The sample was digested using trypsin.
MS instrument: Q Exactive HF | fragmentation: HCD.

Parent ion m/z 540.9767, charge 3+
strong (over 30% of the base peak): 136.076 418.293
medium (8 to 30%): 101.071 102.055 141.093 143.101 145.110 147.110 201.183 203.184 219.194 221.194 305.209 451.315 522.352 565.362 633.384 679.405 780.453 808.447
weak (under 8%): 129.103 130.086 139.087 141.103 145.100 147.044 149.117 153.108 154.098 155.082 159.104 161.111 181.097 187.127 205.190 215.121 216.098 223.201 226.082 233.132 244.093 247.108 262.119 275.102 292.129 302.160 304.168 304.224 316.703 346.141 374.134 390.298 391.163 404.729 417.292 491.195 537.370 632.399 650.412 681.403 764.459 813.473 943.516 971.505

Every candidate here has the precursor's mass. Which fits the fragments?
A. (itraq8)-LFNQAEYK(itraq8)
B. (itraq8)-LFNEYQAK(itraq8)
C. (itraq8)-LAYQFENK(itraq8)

(B)
Matched b and y ions: 4 for A, 9 for B and 4 for C.

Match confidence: confident, 99%
Peak annotations:
* 101.071 = imm(Q)
* 102.055 = imm(E)
* 136.076 = imm(Y)
* 216.098 = internal-NE-CO
* 226.082 = internal-NE-H2O
* 244.093 = internal-NE
* 262.119 = internal-FN
* 292.129 = internal-YQ
* 305.209 = cleaved tag
* 390.298 = a1+
* 418.293 = b1+
* 451.315 = y1+
* 522.352 = y2+
* 537.370 = a2+
* 565.362 = b2+
* 632.399 = y3-H2O+
* 633.384 = y3-NH3+
* 650.412 = y3+
* 679.405 = b3+
* 780.453 = a4+
* 808.447 = b4+
* 813.473 = y4+
* 943.516 = a5+
* 971.505 = b5+